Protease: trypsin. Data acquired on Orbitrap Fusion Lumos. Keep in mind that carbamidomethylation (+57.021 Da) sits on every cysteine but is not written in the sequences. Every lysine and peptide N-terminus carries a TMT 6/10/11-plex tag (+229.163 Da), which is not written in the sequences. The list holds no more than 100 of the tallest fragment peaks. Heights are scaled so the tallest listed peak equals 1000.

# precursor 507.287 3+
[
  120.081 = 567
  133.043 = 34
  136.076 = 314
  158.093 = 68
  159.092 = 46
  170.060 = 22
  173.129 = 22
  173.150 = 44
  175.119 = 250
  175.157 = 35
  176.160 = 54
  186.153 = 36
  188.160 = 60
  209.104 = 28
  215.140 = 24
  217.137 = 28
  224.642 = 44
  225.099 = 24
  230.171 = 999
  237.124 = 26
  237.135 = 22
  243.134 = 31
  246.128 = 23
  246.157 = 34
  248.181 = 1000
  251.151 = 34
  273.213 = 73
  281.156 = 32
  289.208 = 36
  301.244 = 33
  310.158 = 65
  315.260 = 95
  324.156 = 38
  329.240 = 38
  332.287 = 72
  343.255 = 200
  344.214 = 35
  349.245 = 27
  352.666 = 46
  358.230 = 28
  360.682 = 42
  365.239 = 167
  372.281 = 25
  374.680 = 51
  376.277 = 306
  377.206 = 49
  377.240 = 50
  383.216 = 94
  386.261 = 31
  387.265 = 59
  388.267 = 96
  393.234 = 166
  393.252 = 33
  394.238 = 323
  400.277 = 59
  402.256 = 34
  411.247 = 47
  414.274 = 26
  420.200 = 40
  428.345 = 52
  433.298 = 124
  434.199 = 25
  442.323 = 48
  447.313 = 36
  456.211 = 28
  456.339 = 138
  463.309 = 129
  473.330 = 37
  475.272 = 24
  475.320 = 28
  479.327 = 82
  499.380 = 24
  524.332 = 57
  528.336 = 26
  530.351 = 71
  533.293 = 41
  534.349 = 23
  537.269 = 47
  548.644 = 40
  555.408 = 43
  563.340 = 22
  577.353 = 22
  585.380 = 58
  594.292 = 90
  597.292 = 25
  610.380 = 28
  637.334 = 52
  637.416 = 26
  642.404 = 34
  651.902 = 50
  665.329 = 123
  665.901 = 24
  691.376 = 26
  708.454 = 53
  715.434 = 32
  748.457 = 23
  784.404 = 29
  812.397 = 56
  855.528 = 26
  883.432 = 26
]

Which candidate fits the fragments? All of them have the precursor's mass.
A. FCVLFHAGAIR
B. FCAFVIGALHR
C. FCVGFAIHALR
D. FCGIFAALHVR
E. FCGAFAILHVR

The peptide is FCGAFAILHVR (E). Matched ions (b and y): 3 for A, 3 for B, 3 for C, 6 for D and 12 for E.

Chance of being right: 0.99
Ions assigned: 120.081 Imm-F; 133.043 Imm-C(cam); 158.093 y1-NH3; 175.119 y1; 230.171 cleaved tag; 349.245 a1; 377.240 b1; 393.234 y3-H2O; 411.247 y3; 524.332 y4; 537.269 b2; 594.292 b3; 637.334 a4; 637.416 y5; 665.329 b4; 708.454 y6; 784.404 a5; 812.397 b5; 855.528 y7; 883.432 b6